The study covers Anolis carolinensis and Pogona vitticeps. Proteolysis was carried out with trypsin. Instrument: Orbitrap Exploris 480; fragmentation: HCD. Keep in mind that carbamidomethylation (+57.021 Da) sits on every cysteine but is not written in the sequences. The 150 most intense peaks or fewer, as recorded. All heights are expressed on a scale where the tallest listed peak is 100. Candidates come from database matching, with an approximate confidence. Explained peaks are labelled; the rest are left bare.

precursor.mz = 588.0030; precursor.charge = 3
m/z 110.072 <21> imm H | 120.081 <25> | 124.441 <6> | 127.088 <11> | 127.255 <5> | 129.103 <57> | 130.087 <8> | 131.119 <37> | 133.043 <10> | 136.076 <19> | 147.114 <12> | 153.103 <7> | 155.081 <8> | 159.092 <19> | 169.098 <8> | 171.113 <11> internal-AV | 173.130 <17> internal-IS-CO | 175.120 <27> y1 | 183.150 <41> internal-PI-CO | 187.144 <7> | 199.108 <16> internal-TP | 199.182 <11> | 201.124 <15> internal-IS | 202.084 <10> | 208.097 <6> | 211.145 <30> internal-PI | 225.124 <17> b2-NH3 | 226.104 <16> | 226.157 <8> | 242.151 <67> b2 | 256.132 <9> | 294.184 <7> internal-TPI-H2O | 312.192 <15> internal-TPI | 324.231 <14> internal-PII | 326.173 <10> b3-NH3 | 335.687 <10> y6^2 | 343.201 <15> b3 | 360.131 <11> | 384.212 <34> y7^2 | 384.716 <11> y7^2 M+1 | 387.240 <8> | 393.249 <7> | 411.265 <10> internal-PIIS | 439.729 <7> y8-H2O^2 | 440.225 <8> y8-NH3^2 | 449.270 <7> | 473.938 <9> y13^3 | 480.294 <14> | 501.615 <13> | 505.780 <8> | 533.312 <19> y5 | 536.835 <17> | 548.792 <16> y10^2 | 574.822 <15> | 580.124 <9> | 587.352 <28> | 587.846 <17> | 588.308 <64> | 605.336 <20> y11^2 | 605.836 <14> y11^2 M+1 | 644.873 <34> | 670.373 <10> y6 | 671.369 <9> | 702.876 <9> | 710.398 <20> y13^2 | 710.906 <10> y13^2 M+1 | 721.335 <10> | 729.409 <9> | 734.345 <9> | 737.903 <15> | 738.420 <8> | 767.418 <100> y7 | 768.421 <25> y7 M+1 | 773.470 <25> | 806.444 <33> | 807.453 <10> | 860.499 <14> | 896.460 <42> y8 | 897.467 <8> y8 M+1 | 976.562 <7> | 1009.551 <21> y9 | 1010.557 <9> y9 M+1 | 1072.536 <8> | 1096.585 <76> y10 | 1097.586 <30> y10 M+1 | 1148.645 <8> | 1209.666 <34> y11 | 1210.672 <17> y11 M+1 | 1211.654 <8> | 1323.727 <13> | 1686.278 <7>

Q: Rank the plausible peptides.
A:
- LQTPIISIEPHSTAVR - 0.99